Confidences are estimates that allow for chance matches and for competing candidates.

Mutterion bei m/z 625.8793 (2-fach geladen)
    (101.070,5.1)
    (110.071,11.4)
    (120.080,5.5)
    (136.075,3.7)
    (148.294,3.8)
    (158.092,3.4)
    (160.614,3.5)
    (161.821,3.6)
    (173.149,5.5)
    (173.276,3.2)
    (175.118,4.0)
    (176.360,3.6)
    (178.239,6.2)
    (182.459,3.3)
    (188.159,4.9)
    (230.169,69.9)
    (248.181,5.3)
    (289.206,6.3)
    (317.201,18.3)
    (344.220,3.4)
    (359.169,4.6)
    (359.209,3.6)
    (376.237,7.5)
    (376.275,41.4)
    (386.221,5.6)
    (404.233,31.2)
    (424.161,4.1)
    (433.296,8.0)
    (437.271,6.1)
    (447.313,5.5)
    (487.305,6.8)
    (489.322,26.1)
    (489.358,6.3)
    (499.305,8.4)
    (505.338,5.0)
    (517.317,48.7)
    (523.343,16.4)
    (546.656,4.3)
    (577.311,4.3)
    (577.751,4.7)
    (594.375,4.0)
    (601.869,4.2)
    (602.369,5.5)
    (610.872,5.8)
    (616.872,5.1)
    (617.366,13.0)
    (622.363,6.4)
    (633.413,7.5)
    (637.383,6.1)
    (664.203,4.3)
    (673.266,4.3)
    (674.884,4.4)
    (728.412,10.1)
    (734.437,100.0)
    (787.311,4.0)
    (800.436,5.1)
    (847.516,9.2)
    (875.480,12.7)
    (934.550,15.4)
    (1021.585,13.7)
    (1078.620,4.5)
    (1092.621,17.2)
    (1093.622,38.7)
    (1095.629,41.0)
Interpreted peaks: 376.275: y1 +K[+229.1629], 523.343: y2 +F, 637.383: y3 +N, 734.437: y4 +P, 847.516: y5 +L, 934.550: y6 +S, 317.201: b1 +[+229.1629]-S, 404.233: b2 +S, 517.317: b3 +L, 728.412: b5 +PN, 875.480: b6 +F, 359.209: y4-NH3 2+, 386.221: b2-H2O, 499.305: b3-H2O, 289.206: a1, 376.237: a2, 489.322: a3, 616.872: precursor-H2O 2+, 617.366: precursor-NH3 2+, 359.169: internal PNF, 120.080: F immonium, 230.169: cleaved tag
Possible peptides: {"[+229.1629]-SSLPNFK[+229.1629]": "secure, 99%"}
Modified residues: a TMT 6/10/11-plex tag on the N-terminus and a TMT 6/10/11-plex tag on K7
Formula: C52[13C]8H97N11[15N]2O15
Matched intensity: 61%
Measured neutral mass: 1249.744 Da
Residues the ladder does not order: none

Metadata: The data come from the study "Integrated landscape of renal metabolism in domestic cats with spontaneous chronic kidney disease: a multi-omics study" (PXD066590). organism=Felis catus. Experimental condition: material: kidney cortex. Proteins were digested with trypsin. The instrument was Orbitrap Fusion Lumos.